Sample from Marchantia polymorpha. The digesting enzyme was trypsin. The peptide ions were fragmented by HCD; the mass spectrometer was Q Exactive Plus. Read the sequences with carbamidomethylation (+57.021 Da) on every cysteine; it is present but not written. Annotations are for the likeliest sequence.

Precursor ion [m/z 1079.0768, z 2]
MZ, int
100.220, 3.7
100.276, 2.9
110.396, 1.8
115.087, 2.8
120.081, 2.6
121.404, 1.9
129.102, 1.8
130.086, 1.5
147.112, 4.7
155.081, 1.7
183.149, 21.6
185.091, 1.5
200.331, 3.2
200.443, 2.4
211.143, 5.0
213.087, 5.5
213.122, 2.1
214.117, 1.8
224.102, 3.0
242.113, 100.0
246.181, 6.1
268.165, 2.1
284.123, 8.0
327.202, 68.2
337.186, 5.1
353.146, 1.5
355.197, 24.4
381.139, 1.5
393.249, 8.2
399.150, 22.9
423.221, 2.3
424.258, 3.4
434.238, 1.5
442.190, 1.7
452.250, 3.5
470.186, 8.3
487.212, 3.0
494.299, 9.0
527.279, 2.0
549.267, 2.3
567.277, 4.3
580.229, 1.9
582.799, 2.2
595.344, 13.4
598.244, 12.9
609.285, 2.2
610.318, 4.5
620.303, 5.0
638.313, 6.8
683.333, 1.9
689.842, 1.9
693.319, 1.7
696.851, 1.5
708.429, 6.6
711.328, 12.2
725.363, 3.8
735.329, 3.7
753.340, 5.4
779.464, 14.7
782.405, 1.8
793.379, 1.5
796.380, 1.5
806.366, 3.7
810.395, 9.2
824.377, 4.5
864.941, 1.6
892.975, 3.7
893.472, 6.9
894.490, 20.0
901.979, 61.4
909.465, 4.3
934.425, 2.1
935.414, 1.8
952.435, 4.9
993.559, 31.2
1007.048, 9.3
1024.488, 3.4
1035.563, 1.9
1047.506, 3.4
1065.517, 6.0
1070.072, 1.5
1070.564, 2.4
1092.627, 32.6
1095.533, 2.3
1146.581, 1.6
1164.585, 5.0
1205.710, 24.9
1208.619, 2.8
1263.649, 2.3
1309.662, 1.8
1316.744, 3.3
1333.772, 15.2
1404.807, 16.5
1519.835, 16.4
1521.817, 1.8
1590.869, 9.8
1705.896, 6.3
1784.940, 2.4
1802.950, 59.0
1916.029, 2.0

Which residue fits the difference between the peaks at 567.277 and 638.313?
With a residue mass of 71.037, alanine (A) matches the gap of 71.036.

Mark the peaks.
m/z 120.081: imm(F)
m/z 129.102: y1-18
m/z 130.086: y1-17
m/z 147.112: y1
m/z 155.081: internal-GP
m/z 183.149: internal-PL-28
m/z 185.091: internal-PD-28
m/z 211.143: internal-PL
m/z 213.087: internal-PD
m/z 214.117: a3
m/z 224.102: b3-18
m/z 242.113: b3
m/z 246.181: y2
m/z 268.165: internal-GPL
m/z 284.123: internal-PDA
m/z 327.202: a4
m/z 337.186: b4-18
m/z 355.197: b4
m/z 393.249: y3
m/z 399.150: internal-PDAD
m/z 423.221: internal-PLPD
m/z 424.258: a5
m/z 434.238: b5-18
m/z 452.250: b5
m/z 470.186: internal-PDADA
m/z 494.299: y4
m/z 549.267: b6-18
m/z 567.277: b6
m/z 595.344: y5
m/z 598.244: internal-PDADAQ
m/z 609.285: internal-PLPDAD
m/z 610.318: a7
m/z 620.303: b7-18
m/z 638.313: b7
m/z 708.429: y6
m/z 735.329: b8-18
m/z 753.340: b8
m/z 779.464: y7
m/z 796.380: a9
m/z 806.366: b9-18
m/z 824.377: b9
m/z 892.975: y17-18^2+
m/z 893.472: y17-17^2+
m/z 894.490: y8
m/z 901.979: y17^2+
m/z 934.425: b10-18
m/z 935.414: b10-17
m/z 952.435: b10
m/z 993.559: y9
m/z 1007.048: y19^2+
m/z 1035.563: y20^2+
m/z 1047.506: b11-18
m/z 1065.517: b11
m/z 1070.072: parent-18^2+
m/z 1070.564: parent-17^2+
m/z 1092.627: y10
m/z 1146.581: b12-18
m/z 1164.585: b12
m/z 1205.710: y11
m/z 1263.649: b13
m/z 1316.744: y12-17
m/z 1333.772: y12
m/z 1404.807: y13
m/z 1519.835: y14
m/z 1590.869: y15
m/z 1705.896: y16
m/z 1784.940: y17-18
m/z 1802.950: y17
m/z 1916.029: y18

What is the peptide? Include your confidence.
SGPLPDADAQLVVDALTTFVK
Match probability: 99%

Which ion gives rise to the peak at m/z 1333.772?
m/z 1333.772, ion y12, the last 12 residues (QLVVDALTTFVK), charge 1+.

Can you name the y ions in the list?
y1, y2, y3, y4, y5, y6, y7, y8, y9, y10, y11, y12, y13, y14, y15, y16, y17, y18, y19 and y20.

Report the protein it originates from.
Uncharacterized protein (MARPO_0112s0050, A0A2R6WC40), residues 270 to 290.